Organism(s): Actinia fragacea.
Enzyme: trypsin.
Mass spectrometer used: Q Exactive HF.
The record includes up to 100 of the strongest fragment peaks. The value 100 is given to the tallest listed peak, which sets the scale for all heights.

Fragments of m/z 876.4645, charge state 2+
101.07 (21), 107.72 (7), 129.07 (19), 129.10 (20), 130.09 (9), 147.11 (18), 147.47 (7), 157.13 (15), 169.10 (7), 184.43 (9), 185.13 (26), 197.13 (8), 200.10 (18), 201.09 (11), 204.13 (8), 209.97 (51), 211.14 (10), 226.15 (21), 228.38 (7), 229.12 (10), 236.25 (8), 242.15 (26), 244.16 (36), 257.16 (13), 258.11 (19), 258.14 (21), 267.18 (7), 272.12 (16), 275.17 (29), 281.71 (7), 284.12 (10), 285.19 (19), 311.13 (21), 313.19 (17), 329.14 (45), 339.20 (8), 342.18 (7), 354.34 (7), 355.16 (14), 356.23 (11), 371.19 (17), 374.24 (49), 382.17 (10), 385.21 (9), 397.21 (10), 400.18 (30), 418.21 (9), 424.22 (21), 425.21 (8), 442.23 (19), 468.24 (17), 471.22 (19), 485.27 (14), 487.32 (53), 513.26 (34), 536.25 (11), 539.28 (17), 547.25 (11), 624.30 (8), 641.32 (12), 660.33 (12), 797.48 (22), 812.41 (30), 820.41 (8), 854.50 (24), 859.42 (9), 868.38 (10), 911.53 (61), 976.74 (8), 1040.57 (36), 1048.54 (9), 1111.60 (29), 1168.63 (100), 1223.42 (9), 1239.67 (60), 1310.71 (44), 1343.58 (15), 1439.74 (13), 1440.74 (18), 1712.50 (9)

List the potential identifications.
LAGAEAAGAEGGPNVIVQK
ID confidence: secure

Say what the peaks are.
mz,ion
1168.63,y12
911.53,y9
1239.67,y13
487.32,y4
374.24,y3
329.14,internal AGAE
1310.71,y14
1040.57,y10
513.26,b6
1111.60,y11
275.17,y2
242.15,b3
185.13,b2
854.50,y8
797.48,y7
258.14,y2-NH3
424.22,b5-H2O
101.07,imm(Q)
129.10,y1-H2O
285.19,a4
258.11,internal GAE
442.23,b5
129.07,internal AG
1440.74,y15 M+1
200.10,internal AGA
147.11,y1
313.19,b4
272.12,internal AEA
157.13,a2
485.27,a6
1439.74,y15
257.16,y2-H2O
641.32,b8
201.09,internal AE
356.23,y3-H2O
130.09,y1-NH3